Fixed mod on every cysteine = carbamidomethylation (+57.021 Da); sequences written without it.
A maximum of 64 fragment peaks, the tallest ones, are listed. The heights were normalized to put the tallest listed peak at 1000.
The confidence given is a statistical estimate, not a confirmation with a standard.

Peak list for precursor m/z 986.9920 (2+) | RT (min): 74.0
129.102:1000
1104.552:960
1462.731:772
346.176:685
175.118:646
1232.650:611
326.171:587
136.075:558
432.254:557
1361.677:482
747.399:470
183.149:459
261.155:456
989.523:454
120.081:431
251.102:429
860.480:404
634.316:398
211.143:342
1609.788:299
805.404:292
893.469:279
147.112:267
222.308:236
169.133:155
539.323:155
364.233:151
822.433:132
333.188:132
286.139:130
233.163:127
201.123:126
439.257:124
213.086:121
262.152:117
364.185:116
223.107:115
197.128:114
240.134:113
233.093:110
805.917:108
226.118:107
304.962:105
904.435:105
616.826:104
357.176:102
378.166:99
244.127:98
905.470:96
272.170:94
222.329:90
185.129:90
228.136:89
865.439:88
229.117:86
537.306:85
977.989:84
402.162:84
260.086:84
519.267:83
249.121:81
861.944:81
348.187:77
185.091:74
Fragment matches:
175.118 y1
262.152 y2
333.188 y3
432.254 y4
634.316 y6
747.399 y7
860.480 y8
989.523 y9
1104.552 y10
1232.650 y11
616.826 y11++
1361.677 y12
1462.731 y13
1609.788 y14
805.404 y14++
861.944 y15++
905.470 y16++
251.102 b2
364.185 b3
233.093 b2-H2O
346.176 b3-H2O
223.107 a2
977.989 p-H2O++
201.123 int SI
244.127 int KD
249.121 int FT
286.139 int DVA
378.166 int FTE
120.081 immonium F
136.075 immonium Y
Sequences that fit:
1. YSIFTEKDEILSDVASR: very strong
PTMs: none
Formula: C87H137N21O31
Matched intensity: 61%
Protein: Cysteine protease ATG4B (Atg4b, Q8BGE6)
Residues: 33-49
Observed mass: 1971.969 Da
Stretches of unproven order: S12-D13

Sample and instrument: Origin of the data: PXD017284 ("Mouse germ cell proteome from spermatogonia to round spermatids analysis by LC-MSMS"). The sample derives from Mus musculus. The sample: material: male germ cells; fraction: fraction 2. Protein cleavage by trypsin. Spectra were recorded on Q Exactive HF using HCD fragmentation.